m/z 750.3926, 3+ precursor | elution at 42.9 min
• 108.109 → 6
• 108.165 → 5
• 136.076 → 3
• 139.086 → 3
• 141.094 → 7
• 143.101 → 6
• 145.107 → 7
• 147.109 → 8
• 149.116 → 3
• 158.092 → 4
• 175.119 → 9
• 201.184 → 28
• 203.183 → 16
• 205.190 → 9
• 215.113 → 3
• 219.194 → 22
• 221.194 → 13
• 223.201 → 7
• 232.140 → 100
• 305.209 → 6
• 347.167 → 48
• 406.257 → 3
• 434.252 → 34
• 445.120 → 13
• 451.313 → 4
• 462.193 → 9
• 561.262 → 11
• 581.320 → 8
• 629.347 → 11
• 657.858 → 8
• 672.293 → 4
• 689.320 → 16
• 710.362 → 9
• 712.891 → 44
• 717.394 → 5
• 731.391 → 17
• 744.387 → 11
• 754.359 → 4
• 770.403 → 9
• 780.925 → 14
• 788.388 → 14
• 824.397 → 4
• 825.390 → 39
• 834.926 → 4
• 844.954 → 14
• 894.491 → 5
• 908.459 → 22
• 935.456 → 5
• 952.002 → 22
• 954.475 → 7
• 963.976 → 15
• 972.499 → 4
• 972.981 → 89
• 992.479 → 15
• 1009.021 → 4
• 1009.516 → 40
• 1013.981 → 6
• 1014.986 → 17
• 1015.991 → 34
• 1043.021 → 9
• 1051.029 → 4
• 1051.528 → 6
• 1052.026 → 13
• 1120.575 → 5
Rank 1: [+304.2054]-EFEDK[+304.2054]GFVQVDDGR
Confidence in the match: confident
Modified residues: an iTRAQ 8-plex tag on the N-terminus and an iTRAQ 8-plex tag on K5; Matched intensity: 59%; Protein match: Arginine--tRNA ligase, cytoplasmic (Rars1, P40329)
Assignments:
• 108.109 → 6 unknown
• 108.165 → 5 unknown
• 136.076 → 3 unknown
• 139.086 → 3 unknown
• 141.094 → 7 unknown
• 143.101 → 6 unknown
• 145.107 → 7 unknown
• 147.109 → 8 unknown
• 149.116 → 3 unknown
• 158.092 → 4 y1-NH3
• 175.119 → 9 y1
• 201.184 → 28 unknown
• 203.183 → 16 unknown
• 205.190 → 9 unknown
• 215.113 → 3 y2-NH3
• 219.194 → 22 unknown
• 221.194 → 13 unknown
• 223.201 → 7 unknown
• 232.140 → 100 y2
• 305.209 → 6 tag ion
• 347.167 → 48 y3
• 406.257 → 3 a1
• 434.252 → 34 b1
• 445.120 → 13 unknown
• 451.313 → 4 unknown
• 462.193 → 9 y4
• 561.262 → 11 y5
• 581.320 → 8 b2
• 629.347 → 11 b5++
• 657.858 → 8 b6++
• 672.293 → 4 y6-NH3
• 689.320 → 16 y6
• 710.362 → 9 b3
• 712.891 → 44 y10++
• 717.394 → 5 unknown
• 731.391 → 17 b7++
• 744.387 → 11 p-H2O+++
• 754.359 → 4 unknown
• 770.403 → 9 y11++
• 780.925 → 14 b8++
• 788.388 → 14 y7
• 824.397 → 4 unknown
• 825.390 → 39 b4
• 834.926 → 4 y12++
• 844.954 → 14 b9++
• 894.491 → 5 b10++
• 908.459 → 22 y13++
• 935.456 → 5 y8
• 952.002 → 22 b11++
• 954.475 → 7 unknown
• 963.976 → 15 unknown
• 972.499 → 4 unknown
• 972.981 → 89 unknown
• 992.479 → 15 y9
• 1009.021 → 4 unknown
• 1009.516 → 40 b12++
• 1013.981 → 6 unknown
• 1014.986 → 17 unknown
• 1015.991 → 34 unknown
• 1043.021 → 9 unknown
• 1051.029 → 4 unknown
• 1051.528 → 6 unknown
• 1052.026 → 13 unknown
• 1120.575 → 5 unknown

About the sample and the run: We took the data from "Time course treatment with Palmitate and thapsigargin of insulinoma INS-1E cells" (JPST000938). Sample source (organism): Rattus rattus. Sample conditions: material: INS-1E insulinoma cells; strain: INS-1E. Enzyme used for proteolysis: trypsin. Acquisition: HCD on LTQ Orbitrap Velos.